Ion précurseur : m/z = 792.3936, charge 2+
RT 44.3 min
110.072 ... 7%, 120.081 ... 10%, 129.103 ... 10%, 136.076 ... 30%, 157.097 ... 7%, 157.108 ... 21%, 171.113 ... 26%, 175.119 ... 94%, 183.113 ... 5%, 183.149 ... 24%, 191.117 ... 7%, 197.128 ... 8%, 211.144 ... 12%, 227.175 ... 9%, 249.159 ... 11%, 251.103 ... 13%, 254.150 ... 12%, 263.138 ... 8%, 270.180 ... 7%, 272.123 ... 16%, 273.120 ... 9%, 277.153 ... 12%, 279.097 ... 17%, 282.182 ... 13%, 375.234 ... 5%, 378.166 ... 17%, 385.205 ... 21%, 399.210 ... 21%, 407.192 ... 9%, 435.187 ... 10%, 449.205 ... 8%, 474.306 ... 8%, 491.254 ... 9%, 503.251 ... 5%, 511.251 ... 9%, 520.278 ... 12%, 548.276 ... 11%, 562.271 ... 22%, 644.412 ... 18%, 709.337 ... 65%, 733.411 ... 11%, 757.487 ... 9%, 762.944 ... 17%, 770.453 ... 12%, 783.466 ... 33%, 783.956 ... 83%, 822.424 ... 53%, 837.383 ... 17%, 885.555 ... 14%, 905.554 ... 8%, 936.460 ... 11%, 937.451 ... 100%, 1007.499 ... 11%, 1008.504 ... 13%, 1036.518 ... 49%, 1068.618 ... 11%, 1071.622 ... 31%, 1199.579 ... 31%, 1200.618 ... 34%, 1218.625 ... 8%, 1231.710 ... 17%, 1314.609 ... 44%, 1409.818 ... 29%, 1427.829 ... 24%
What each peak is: 175.119 = y1 +R | 399.210 = y3 +SH | 562.271 = y4 +Y | 709.337 = y5 +F | 822.424 = y6 +I | 937.451 = y7 +D | 1036.518 = y8 +V | 1199.579 = y9 +Y | 1314.609 = y10 +D | 171.113 = b2 +LG | 270.180 = b3 +V | 385.205 = b4 +D | 548.276 = b5 +Y | 157.108 = y1-H2O | 520.278 = a5 | 129.103 = internal GV-CO | 157.097 = internal GV | 251.103 = internal YS | 263.138 = internal YV | 272.123 = internal GVD | 279.097 = internal DY | 378.166 = internal VDY | 435.187 = internal GVDY | 511.251 = internal IFYS | 110.072 = immonium H | 120.081 = immonium F | 136.076 = immonium Y
Matches:
#1 LGVDYVDIFYSHR [99%]
Mods: none | Molecular formula: C74H106N18O21 | Monoisotopic mass: 1582.7780 Da | Precursor error: -3.4 ppm | Bonds covered: 10 of 12 | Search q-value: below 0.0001 | Stretches of unproven order: L1-G2, S11-H12
Likely also present: LTGLEGEQLGIVSLR, 2+, precursor 792.95. Ions: 375.234 = y3 | 474.306 = y4 | 644.412 = y6 | 757.487 = y7 | 885.555 = y8

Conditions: Protease for the digest: trypsin. Tandem mass spectra were obtained on Q Exactive.